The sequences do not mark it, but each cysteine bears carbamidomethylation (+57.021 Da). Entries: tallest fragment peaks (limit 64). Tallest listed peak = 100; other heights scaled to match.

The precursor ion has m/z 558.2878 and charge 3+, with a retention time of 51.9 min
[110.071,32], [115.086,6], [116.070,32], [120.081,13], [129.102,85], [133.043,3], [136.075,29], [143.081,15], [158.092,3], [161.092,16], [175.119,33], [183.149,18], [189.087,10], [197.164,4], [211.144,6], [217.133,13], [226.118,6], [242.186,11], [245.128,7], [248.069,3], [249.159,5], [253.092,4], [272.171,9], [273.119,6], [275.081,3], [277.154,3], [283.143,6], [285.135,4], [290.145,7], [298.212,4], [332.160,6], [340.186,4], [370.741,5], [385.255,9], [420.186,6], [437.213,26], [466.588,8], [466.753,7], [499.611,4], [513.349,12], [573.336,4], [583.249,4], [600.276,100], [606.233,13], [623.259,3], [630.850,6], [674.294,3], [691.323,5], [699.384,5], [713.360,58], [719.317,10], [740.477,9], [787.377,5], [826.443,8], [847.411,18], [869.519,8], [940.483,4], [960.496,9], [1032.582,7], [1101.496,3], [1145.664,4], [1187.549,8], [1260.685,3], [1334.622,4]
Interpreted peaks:
175.119,y1 +R
290.145,y2 +D
437.213,y3 +F
600.276,y4 +Y
713.360,y5 +L
826.443,y6 +L
940.483,y7 +N
1187.549,y9 +SC
1334.622,y10 +F
242.186,b2 +LK
573.336,b5 +PFS
847.411,b7 +CN
960.496,b8 +L
158.092,y1-NH3
273.119,y2-NH3
420.186,y3-NH3
583.249,y4-NH3
217.133,PF-CO internal
245.128,PF internal
248.069,SC internal
249.159,LY-CO internal
275.081,CN internal
277.154,LY internal
332.160,PFS internal
606.233,PFSCN internal
719.317,PFSCNL internal
120.081,imm F
133.043,imm C(cam)
136.075,imm Y
Suggested sequence: LKPFSCNLLYFDR
Confidence: 99%
Modifications: only the fixed ones
Formula: C78H117N19O20S
Calculated monoisotopic mass: 1671.8443 Da
Share of listed intensity explained: 53%
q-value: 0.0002
From protein: Formate dehydrogenase, mitochondrial (LOC100797606, I1N5S0)
Position in protein: 221-233
Precursor neutral mass: 1671.842 Da
Order taken from the database: L1-K2

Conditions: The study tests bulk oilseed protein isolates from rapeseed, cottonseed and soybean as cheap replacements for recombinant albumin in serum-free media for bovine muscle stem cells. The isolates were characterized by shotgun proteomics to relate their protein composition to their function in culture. Alkaline extraction (pH 12.5), acid precipitation (pH 4.5), resolubilization at pH 7.2, 3 kDa ultrafiltration; DTT/IAA, S-trap trypsin digestion; nanoLC C18 100-min gradient, Orbitrap Exploris 480 DDA. Sample details: organism: Glycine max; material: soybean protein isolate; extract: alkaline extraction, acid precipitation, soluble at pH 7.2, ultrafiltration 3 kDa. Digestion enzyme: trypsin. Spectra were acquired by HCD fragmentation; the instrument was Orbitrap Exploris 480.